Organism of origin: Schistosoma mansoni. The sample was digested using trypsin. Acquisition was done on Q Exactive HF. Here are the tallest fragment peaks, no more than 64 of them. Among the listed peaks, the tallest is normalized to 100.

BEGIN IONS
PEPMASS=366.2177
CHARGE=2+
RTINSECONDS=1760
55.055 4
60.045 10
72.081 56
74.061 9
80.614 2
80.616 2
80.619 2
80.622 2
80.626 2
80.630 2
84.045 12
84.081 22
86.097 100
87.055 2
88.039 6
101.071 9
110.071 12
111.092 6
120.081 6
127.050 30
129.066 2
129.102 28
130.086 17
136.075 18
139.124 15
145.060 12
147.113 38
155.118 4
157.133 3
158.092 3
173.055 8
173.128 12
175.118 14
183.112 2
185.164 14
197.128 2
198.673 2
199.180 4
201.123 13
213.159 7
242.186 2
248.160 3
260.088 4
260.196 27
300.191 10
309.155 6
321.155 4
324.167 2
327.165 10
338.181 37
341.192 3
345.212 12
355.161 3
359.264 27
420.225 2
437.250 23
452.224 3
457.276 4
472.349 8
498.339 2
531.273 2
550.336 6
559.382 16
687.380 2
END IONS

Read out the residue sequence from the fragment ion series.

For the precursor at m/z 366.2177 in charge state 2+, the neutral mass is 730.421 Da.

For the y series, read from the C-terminus and start from water plus a proton (19.018):
y1 147.113: +128.095 = K
y2 260.196: +113.083 = L/I
y3 359.264: +99.068 = V
y4 472.349: +113.085 = L/I
y5 559.382: +87.033 = S
The last y ion falls 172.05 short of MH+, which corresponds to tentatively D + G, order unknown

b series read N-terminus first; origin at a proton (1.007):
b2 173.055: +172.048 = tentatively D + G, order unknown
b3 260.088: +87.033 = S

Putting the steps together: [gap 172.048]SLVLK. This is not a full sequence. L = Leu or Ile.

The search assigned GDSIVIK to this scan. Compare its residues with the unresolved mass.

GD weighs 172.048, for the gap of 172.048.
Calculated mass 730.423 Da; observed 730.421 Da.

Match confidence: 0.99
Assigned peaks: 60.045: imm(S), 72.081: imm(V), 84.081: imm(K-NH3), 86.097: imm(L/I), 88.039: imm(D), 129.102: y1-H2O, 130.086: y1-NH3, 145.060: a2, 147.113: y1, 173.055: b2, 173.128: int(SI-CO), 183.112: int(SI-H2O), 185.164: int(IV-CO), 201.123: int(SI), 213.159: int(IV), 242.186: y2-H2O, 260.088: b3, 260.196: y2, 300.191: int(SIV), 355.161: b4-H2O, 359.264: y3, 472.349: y4, 559.382: y5